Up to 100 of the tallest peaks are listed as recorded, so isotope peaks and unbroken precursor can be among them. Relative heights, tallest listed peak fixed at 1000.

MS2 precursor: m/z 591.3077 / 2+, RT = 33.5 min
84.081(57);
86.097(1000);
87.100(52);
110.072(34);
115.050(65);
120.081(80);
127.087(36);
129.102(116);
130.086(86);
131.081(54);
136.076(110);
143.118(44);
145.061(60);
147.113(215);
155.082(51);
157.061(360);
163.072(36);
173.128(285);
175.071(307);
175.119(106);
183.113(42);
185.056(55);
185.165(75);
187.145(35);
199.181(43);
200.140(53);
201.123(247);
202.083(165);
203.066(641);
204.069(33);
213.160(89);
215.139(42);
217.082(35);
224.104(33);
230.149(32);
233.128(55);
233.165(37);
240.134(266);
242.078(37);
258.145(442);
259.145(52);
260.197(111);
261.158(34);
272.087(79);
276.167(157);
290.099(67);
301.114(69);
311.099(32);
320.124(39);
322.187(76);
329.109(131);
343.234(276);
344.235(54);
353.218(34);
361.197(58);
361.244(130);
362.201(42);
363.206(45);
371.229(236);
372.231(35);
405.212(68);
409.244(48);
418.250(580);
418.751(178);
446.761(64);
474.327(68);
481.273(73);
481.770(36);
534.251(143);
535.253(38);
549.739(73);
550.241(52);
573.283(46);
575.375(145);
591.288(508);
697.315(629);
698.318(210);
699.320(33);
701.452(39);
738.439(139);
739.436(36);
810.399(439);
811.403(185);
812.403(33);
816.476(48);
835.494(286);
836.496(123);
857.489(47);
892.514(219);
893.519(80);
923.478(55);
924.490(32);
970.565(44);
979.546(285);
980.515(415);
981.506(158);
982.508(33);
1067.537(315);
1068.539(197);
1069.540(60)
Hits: {"SDSGPYTLTIK": "99%"}
Modified residues: none; Chemical formula: C52H84N12O19; Theoretical neutral mass: 1180.5976 Da; Matched intensity: 45%; Bond coverage: 9 of 10; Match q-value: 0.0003; Source protein: non-specific serine/threonine protein kinase (PSYICH_LOCUS4557, A0A9P0CR31); Organism: Psylliodes chrysocephalus; Neutral mass: 1180.601 Da
Ion assignments: imm(K-NH3) at 84.081, imm(L/I) at 86.097, imm(L/I) iso1 at 87.100, internal GP-CO at 127.087, y_1-H2O at 129.102, y_1-NH3 at 130.086, imm(Y) at 136.076, internal SG at 145.061, y_1 at 147.113, internal GP at 155.082, a_2 at 175.071, b_2-H2O at 185.056, internal TL-CO at 187.145, b_2 at 203.066, b_2 iso1 at 204.069, internal TL at 215.139, y_2 at 260.197, b_3-H2O at 272.087, b_3 at 290.099, b_4-H2O at 329.109, y_3-H2O at 343.234, y_3-H2O iso1 at 344.235, y_3 at 361.244, y_7-H2O++ at 409.244, y_7++ at 418.250, y_7++ iso1 at 418.751, y_8++ at 446.761, y_4 at 474.327, y_9-H2O++ at 481.273, y_9-H2O++ iso1 at 481.770, y_5 at 575.375, y_6 at 738.439, y_7 at 835.494, y_7 iso1 at 836.496, y_8 at 892.514, y_8 iso1 at 893.519, y_9 at 979.546
Likely also present: ISGLIYEETR (2+, m/z 590.81): y_1 at 175.119, b_2 at 201.123, b_3 at 258.145, y_2 at 276.167, b_4 at 371.229, y_3 at 405.212, y_4 at 534.251, y_5 at 697.315, y_6 at 810.399, y_7 at 923.478, y_9 at 1067.537

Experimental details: Sample organism: Psylliodes chrysocephalus. Recorded for this sample: material: whole body, adult females (pool of 4). The sample was digested using trypsin. Spectra were recorded on Q Exactive using HCD fragmentation.